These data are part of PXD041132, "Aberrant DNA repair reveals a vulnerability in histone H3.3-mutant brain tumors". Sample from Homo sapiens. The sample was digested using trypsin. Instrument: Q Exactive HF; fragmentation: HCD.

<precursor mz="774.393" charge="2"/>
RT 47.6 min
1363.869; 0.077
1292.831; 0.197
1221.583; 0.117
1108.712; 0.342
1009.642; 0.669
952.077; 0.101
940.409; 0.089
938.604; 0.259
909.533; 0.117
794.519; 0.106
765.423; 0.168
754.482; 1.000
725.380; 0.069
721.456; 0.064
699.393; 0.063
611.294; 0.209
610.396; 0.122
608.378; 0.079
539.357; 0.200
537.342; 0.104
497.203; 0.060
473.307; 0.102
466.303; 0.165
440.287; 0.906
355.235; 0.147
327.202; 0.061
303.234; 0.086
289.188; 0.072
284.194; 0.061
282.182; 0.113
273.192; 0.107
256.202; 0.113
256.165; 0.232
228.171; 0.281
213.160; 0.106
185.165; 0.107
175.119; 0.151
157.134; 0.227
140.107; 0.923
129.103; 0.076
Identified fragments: {"185.165": "a2", "213.160": "b2", "327.202": "b3", "497.203": "y4", "608.378": "b5", "611.294": "y10^2+", "940.409": "y8", "1221.583": "y10"}
Peptide: IVNPK(prop)GEEKPSMY
P(correct): 40%
Other possibilities: another sequence or form, probability 60%